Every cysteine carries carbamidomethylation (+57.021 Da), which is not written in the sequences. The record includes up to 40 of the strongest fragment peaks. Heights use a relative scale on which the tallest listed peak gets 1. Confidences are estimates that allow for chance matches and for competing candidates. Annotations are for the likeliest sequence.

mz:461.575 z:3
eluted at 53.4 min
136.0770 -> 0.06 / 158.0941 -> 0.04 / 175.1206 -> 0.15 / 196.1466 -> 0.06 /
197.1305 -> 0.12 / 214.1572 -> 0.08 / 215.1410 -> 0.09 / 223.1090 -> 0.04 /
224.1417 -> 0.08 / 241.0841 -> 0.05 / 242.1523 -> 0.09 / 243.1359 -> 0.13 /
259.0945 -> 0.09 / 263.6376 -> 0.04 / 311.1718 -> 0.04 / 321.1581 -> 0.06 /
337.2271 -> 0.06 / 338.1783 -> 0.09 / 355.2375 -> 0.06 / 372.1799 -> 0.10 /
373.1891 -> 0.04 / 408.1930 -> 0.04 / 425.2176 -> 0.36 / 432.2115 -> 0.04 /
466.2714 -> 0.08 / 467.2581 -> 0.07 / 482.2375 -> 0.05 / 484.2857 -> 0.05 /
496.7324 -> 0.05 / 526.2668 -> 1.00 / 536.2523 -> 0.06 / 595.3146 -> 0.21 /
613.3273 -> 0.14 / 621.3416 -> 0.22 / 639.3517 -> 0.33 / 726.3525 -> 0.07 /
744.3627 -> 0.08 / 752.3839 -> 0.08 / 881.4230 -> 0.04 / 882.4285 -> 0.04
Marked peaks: y1 +R at 175.1206, y3 +SY at 425.2176, y4 +T at 526.2668, y4²⁺ at 263.6376, y5 +L at 639.3517, b2 +QL at 242.1523, b3 +L at 355.2375, b4 +E at 484.2857, b5 +E at 613.3273, b6 +M at 744.3627, y1-NH3 at 158.0941, y2-NH3 at 321.1581, y3-NH3 at 408.1930, y5-H2O at 621.3416, y5-H2O²⁺ at 311.1718, y6-H2O at 752.3839, y7-H2O at 881.4230, b2-H2O at 224.1417, b3-H2O at 337.2271, b4-H2O at 466.2714, b4-NH3 at 467.2581, b5-H2O at 595.3146, b6-H2O at 726.3525, a2 at 214.1572, internal-LT-H2O at 197.1305, internal-LT at 215.1410, internal-EE-H2O at 241.0841, internal-LE at 243.1359, internal-EE at 259.0945, internal-LEE at 372.1799, immonium Y at 136.0770, y7-H2O+i at 882.4285
ID: QLLEEMLTSYR (99%)
Mods: none
Bond coverage: 8 of 10
Protein match: Protein phosphatase 1B (PPM1B, O75688)
Position in protein: 409-419
Organism: Homo sapiens
Order not fixed by the main ion series: Q1-L2, S9-Y10

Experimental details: The sample was taken from Homo sapiens. Protease used: trypsin. The fragmentation method was HCD.